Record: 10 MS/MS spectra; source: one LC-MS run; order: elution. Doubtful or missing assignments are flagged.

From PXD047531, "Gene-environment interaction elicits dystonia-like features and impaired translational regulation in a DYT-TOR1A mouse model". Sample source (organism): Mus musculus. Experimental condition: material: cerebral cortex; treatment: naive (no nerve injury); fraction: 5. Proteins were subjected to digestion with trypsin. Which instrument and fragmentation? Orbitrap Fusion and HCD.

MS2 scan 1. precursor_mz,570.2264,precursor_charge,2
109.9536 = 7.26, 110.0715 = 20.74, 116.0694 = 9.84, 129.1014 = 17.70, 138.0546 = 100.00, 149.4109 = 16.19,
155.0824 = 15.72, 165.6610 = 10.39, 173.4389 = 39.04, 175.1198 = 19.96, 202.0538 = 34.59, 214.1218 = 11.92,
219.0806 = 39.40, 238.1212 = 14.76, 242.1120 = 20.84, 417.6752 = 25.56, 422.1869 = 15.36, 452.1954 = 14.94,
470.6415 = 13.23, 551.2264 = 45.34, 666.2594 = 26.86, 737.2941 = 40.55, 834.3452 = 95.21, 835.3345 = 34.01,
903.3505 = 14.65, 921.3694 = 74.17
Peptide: AM(+15.99)SPADEC(+57.02)SR [very strong, 99%]
Explained peaks: 155.0824 [b2-CH4SO+]; 175.1198 [y1+]; 219.0806 [b2+]; 417.6752 [y7++]; 422.1869 [y3+]; 551.2264 [y4+]; 666.2594 [y5+]; 737.2941 [y6+]; 834.3452 [y7+]; 921.3694 [y8+]

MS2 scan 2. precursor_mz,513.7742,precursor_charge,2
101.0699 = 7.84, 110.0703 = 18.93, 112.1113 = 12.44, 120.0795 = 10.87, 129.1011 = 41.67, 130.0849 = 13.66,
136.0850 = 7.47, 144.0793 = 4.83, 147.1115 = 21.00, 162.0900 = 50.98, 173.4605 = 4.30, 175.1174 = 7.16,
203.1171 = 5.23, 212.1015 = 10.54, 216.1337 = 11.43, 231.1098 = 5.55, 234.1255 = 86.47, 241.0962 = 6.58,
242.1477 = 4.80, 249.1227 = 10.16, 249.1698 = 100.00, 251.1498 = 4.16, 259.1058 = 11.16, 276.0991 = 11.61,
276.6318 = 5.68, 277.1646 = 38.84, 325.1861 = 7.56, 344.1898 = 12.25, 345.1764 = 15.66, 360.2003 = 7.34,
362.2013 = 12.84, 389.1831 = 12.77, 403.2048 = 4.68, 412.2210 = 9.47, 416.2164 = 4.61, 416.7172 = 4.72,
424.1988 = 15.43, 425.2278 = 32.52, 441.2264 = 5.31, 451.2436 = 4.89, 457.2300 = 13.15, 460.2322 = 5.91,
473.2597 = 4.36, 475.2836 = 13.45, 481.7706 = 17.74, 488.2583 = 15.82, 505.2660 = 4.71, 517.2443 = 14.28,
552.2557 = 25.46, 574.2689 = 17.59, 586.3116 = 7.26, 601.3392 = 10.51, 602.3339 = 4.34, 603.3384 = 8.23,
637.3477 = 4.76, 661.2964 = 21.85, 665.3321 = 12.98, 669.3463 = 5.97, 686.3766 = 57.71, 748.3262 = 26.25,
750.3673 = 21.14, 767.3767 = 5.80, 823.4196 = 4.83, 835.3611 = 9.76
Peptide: (+26.02)-LHM(+15.99)QLQSK [strong, 85%]; something unlisted [very weak, 15%]
Explained peaks: 101.0699 [imm(Q)]; 110.0703 [imm(H)]; 112.1113 [a1+]; 129.1011 [y1-H2O+]; 130.0849 [y1-NH3+]; 147.1115 [y1+]; 216.1337 [y2-H2O+]; 249.1698 [a2+]; 276.6318 [b4++]; 277.1646 [b2+]; 344.1898 [y3-H2O+]; 345.1764 [y3-NH3+]; 360.2003 [b3-CH4SO+]; 362.2013 [y3+]; 389.1831 [internal M(+15.99)QL]; 424.1988 [b3+]; 475.2836 [y4+]; 481.7706 [precursor-CH4SO++]; 488.2583 [b4-CH4SO+]; 552.2557 [b4+]; 586.3116 [y5-NH3+]; 601.3392 [b5-CH4SO+]; 603.3384 [y5+]; 637.3477 [a5+]; 665.3321 [b5+]; 686.3766 [y6-CH4SO+]; 750.3673 [y6+]

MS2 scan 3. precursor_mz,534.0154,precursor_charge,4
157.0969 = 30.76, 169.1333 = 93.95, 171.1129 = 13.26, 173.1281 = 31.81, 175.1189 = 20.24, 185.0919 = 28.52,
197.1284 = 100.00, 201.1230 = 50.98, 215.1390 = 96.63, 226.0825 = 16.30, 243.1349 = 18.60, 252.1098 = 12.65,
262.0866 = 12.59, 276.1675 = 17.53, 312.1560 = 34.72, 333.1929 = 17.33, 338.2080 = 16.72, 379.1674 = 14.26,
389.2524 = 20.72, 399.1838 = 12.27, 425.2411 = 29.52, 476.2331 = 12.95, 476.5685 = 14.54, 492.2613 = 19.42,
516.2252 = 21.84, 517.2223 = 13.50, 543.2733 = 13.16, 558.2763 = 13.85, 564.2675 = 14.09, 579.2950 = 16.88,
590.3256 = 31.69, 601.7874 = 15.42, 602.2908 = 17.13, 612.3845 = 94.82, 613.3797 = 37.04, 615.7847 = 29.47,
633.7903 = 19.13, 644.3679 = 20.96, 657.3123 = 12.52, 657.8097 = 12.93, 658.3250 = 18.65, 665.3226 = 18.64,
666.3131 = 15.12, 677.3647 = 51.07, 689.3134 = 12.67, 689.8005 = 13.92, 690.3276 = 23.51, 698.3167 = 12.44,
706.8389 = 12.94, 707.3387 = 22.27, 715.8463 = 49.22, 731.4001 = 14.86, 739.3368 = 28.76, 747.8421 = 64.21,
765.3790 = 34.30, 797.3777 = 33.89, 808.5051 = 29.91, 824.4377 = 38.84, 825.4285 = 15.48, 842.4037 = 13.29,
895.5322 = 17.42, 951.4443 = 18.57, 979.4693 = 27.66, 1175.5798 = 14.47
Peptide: EILSPVDIIDRN(+0.98)NHHNM(+15.99)V [weak, 45%]; EILSPVDIIDRNN(+0.98)HHNM(+15.99)V [weak, 40%]; something unlisted [very weak, 15%]
Too few site-determining ions to place the modification firmly.
Explained peaks (best match): 201.1230 [y2-CH4SO+]; 215.1390 [a2+]; 243.1349 [b2+]; 312.1560 [internal PVD]; 338.2080 [b3-H2O+]; 379.1674 [y3+]; 425.2411 [b4-H2O+]; 516.2252 [y4+]; 564.2675 [y14+++]; 601.7874 [y10-CH4SO++]; 602.2908 [y10-CH4SO++ isotope]; 633.7903 [y10++]; 690.3276 [y11++]; 715.8463 [y12-CH4SO++]; 739.3368 [y12-NH3++]; 747.8421 [y12++]; 765.3790 [y13-CH4SO++]; 797.3777 [y13++]

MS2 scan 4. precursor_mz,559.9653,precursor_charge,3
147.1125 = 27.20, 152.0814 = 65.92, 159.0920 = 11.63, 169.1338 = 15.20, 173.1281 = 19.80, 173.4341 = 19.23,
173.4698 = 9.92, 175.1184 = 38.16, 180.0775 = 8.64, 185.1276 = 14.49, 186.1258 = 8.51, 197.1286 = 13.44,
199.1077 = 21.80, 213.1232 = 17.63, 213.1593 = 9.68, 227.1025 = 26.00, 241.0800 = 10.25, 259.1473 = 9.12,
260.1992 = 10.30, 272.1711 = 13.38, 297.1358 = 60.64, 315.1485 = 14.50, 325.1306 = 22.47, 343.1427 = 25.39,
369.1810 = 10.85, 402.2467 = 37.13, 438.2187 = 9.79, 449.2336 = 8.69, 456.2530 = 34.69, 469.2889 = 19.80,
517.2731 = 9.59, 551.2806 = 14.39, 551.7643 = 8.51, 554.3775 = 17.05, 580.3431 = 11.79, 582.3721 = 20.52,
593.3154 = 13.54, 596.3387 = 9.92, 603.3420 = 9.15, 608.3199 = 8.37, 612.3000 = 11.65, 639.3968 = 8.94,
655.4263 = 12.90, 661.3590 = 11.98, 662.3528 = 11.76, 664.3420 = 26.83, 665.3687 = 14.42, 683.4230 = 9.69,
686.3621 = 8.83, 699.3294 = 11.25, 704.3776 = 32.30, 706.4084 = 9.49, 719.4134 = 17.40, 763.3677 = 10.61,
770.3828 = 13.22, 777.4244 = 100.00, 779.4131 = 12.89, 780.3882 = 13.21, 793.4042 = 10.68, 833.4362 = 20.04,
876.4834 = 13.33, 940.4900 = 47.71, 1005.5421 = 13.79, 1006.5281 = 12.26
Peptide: (+42.01)-AVVVNAAQLASYSQSK [weak, 40%]; something unlisted [weak, 60%]
Explained peaks: 147.1125 [y1+]; 185.1276 [a2+]; 213.1232 [b2+]; 449.2336 [y4+]; 596.3387 [b6+]; 612.3000 [y5+]; 699.3294 [y6+]; 777.4244 [b8-H2O+]

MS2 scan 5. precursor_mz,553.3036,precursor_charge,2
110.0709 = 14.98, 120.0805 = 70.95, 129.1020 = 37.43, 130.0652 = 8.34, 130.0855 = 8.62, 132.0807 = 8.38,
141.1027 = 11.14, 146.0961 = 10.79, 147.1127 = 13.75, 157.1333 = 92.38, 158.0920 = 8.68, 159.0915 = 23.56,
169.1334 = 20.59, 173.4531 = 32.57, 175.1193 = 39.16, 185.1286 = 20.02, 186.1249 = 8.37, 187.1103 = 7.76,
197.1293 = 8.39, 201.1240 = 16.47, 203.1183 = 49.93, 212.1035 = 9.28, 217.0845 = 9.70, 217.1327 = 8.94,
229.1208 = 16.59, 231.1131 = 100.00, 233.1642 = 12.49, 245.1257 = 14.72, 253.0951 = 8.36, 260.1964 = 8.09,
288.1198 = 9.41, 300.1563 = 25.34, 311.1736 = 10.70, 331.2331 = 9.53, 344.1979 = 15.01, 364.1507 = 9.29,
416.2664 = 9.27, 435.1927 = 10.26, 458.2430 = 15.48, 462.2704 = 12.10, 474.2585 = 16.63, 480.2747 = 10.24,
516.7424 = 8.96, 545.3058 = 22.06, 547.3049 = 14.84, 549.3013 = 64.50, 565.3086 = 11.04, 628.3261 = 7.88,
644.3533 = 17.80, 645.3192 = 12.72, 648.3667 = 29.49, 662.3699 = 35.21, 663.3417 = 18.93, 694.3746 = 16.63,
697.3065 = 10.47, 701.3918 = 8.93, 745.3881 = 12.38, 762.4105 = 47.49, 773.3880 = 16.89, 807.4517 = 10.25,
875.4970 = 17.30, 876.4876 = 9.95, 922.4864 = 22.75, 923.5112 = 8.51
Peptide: (+26.02)-FGLNVSSISR [strong, 90%]
Explained peaks: 120.0805 [imm(F)]; 146.0961 [a1+]; 158.0920 [y1-NH3+]; 175.1193 [y1+]; 203.1183 [a2+]; 231.1131 [b2+]; 245.1257 [y2-NH3+]; 344.1979 [b3+]; 458.2430 [b4+]; 462.2704 [y4+]; 549.3013 [y5+]; 648.3667 [y6+]; 745.3881 [y7-NH3+]; 762.4105 [y7+]; 875.4970 [y8+]

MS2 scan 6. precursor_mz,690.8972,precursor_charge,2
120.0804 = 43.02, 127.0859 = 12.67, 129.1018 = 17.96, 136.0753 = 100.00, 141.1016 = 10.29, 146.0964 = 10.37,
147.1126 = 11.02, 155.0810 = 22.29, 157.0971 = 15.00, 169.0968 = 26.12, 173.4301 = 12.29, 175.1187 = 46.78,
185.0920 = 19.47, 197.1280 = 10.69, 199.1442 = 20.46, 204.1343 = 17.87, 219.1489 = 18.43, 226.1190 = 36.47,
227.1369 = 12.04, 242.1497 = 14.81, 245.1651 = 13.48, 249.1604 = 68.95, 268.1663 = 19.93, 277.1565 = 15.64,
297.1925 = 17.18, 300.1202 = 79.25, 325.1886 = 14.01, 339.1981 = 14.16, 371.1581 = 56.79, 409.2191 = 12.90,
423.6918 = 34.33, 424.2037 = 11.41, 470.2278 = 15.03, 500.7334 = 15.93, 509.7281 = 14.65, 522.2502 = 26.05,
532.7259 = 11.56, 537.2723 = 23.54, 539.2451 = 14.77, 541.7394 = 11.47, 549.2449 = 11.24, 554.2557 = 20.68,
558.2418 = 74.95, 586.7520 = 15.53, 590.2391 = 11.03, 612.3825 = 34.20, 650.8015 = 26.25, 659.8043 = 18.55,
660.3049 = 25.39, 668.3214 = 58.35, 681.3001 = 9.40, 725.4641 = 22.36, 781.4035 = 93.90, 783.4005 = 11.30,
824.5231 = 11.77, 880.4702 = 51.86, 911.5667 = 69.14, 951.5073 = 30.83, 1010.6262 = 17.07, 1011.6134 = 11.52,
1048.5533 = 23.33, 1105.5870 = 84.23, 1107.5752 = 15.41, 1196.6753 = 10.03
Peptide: (+26.02)-SADAVSVIPVLQR [strong, 85%]; something unlisted [very weak, 15%]
Explained peaks: 157.0971 [a2+]; 175.1187 [y1+]; 185.0920 [b2+]; 300.1202 [b3+]; 371.1581 [b4+]; 470.2278 [b5+]; 539.2451 [b6-H2O+]; 612.3825 [y5+]; 725.4641 [y6+]; 824.5231 [y7+]; 911.5667 [y8+]; 1010.6262 [y9+]

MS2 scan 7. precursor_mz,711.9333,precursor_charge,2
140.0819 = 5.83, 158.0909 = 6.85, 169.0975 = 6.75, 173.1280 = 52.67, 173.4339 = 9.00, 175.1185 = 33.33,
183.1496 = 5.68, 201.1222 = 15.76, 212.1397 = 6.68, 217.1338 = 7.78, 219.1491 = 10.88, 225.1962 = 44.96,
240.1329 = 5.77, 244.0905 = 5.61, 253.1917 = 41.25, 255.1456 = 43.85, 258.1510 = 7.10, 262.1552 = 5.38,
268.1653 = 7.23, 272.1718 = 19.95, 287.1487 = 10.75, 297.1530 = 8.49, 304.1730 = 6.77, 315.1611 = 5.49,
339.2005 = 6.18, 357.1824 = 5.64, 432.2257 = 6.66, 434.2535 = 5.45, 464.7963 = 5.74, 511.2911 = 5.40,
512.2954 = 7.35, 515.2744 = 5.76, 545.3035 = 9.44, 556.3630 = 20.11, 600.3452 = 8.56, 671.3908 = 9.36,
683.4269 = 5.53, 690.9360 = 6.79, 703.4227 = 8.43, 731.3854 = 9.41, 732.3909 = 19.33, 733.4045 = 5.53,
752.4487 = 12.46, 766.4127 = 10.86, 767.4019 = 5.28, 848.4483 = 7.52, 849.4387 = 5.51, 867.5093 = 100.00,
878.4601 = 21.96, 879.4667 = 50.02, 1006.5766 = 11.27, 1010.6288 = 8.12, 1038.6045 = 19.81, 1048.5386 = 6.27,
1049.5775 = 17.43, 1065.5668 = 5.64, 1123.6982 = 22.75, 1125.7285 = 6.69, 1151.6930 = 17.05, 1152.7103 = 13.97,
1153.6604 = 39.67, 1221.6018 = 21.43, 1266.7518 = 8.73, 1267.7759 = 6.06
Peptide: (+26.02)-ILFRPVASQLPR [strong, 85%]; something unlisted [very weak, 15%]
Explained peaks: 158.0909 [y1-NH3+]; 175.1185 [y1+]; 225.1962 [a2+]; 253.1917 [b2+]; 255.1456 [y2-NH3+]; 268.1653 [internal PVA]; 272.1718 [y2+]; 339.2005 [internal QLP]; 434.2535 [y8++]; 511.2911 [b9-NH3++]; 556.3630 [b4+]; 600.3452 [y5+]; 671.3908 [y6+]; 703.4227 [precursor-NH3++]; 752.4487 [y7-H2O+]; 867.5093 [y8+]; 1006.5766 [y9-NH3+]; 1038.6045 [b9+]; 1123.6982 [a10+]; 1151.6930 [b10+]; 1153.6604 [y10-NH3+]; 1266.7518 [y11-NH3+]

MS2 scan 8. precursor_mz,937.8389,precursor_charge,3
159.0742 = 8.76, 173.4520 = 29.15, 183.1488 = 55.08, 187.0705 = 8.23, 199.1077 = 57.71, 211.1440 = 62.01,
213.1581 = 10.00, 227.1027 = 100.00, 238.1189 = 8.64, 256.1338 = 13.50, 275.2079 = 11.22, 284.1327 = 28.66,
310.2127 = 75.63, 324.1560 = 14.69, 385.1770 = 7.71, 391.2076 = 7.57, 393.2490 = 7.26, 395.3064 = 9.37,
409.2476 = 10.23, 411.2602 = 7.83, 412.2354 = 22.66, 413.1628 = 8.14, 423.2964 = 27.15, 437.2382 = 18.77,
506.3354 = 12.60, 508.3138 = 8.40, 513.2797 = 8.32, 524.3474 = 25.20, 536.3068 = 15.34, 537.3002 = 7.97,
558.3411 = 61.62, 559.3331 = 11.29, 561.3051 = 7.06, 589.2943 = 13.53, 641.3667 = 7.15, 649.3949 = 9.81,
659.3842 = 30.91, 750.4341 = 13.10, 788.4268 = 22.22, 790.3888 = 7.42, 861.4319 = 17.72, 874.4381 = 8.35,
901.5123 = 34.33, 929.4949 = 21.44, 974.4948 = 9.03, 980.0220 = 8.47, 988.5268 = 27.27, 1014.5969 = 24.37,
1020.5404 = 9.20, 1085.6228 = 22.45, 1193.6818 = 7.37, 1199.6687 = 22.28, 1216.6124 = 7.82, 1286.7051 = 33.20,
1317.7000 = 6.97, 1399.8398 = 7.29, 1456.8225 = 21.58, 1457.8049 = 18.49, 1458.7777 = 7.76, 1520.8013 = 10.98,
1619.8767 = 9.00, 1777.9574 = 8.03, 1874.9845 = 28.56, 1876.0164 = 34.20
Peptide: GEPEPIVLTPGTYGLSNALLETPWKK with an M+1 precursor [very strong, 99%]
Explained peaks: 159.0742 [a2+]; 187.0705 [b2+]; 256.1338 [a3+]; 275.2079 [y2+]; 310.2127 [internal PIV]; 324.1560 [internal PEP]; 411.2602 [internal VLTP]; 412.2354 [internal PWK]; 413.1628 [b4+]; 423.2964 [internal PIVL]; 437.2382 [internal PEPI]; 513.2797 [internal TPWK]; 536.3068 [internal PEPIV]; 558.3411 [y4+]; 589.2943 [internal PGTYGL]; 641.3667 [y5-H2O+]; 659.3842 [y5+]; 788.4268 [y6+]; 901.5123 [y7+]; 929.4949 [y17-NH3++]; 980.0220 [y18-NH3++]; 988.5268 [y18++]; 1014.5969 [y8+]; 1085.6228 [y9+]; 1199.6687 [y10+]; 1286.7051 [y11+]; 1456.8225 [y13+]; 1619.8767 [y14+]; 1777.9574 [y16+]; 1874.9845 [y17+]

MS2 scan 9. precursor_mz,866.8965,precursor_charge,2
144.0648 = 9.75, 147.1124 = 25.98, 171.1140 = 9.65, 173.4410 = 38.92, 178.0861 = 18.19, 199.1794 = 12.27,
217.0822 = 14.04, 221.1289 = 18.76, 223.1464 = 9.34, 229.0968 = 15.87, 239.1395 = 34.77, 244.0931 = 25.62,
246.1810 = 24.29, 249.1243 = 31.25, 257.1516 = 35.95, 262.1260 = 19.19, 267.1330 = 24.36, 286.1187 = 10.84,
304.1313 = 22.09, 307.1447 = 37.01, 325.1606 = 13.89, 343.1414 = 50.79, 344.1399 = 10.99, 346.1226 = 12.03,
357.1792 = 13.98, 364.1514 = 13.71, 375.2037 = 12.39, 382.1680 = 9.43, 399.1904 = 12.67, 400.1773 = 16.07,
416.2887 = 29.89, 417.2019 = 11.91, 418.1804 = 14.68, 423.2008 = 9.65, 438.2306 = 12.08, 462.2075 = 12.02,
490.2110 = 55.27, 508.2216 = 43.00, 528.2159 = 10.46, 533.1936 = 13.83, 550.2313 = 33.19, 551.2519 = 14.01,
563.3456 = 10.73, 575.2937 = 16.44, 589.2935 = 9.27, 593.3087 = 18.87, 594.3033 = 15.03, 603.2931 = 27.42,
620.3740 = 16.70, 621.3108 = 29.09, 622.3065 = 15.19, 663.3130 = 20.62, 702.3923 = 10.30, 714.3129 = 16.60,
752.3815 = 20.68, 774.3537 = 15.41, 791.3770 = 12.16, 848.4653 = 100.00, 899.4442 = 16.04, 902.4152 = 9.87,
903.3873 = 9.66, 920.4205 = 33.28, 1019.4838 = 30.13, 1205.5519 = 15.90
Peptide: (+42.01)-ELDQWVEQLNEC(+57.02)K [strong, 85%]; something unlisted [very weak, 15%]
Explained peaks: 144.0648 [a1+]; 147.1124 [y1+]; 257.1516 [a2+]; 267.1330 [b2-H2O+]; 307.1447 [y2+]; 357.1792 [internal LDQ]; 382.1680 [b3-H2O+]; 400.1773 [b3+]; 418.1804 [y3-H2O+]; 533.1936 [y4-NH3+]; 550.2313 [y4+]; 603.2931 [y9++]; 663.3130 [y5+]; 714.3129 [b5+]; 774.3537 [y6-NH3+]; 791.3770 [y6+]; 902.4152 [y7-H2O+]; 903.3873 [y7-NH3+]; 920.4205 [y7+]; 1019.4838 [y8+]; 1205.5519 [y9+]

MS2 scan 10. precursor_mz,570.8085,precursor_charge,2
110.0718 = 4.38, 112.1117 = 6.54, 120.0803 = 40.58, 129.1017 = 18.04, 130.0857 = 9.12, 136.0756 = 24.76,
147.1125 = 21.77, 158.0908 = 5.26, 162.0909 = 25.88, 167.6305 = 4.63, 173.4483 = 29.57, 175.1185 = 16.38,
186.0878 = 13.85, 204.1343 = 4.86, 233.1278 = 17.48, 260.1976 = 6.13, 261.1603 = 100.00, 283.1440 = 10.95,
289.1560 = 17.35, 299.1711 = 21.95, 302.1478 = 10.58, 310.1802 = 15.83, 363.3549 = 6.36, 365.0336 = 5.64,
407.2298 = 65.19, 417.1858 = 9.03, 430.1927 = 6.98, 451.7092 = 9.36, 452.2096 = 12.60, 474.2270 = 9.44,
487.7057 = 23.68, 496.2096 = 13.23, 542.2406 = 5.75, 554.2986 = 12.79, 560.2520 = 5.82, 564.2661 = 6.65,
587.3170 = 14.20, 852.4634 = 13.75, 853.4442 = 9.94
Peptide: (+26.02)-YVANLFPYK [strong, 85%]; something unlisted [very weak, 15%]
Explained peaks: 120.0803 [imm(F)]; 129.1017 [y1-H2O+]; 130.0857 [y1-NH3+]; 136.0756 [imm(Y)]; 147.1125 [y1+]; 162.0909 [a1+]; 186.0878 [internal AN]; 261.1603 [a2+]; 289.1560 [b2+]; 299.1711 [internal ANL]; 310.1802 [y2+]; 407.2298 [y3+]; 474.2270 [b4+]; 554.2986 [y4+]; 587.3170 [b5+]; 852.4634 [y7+]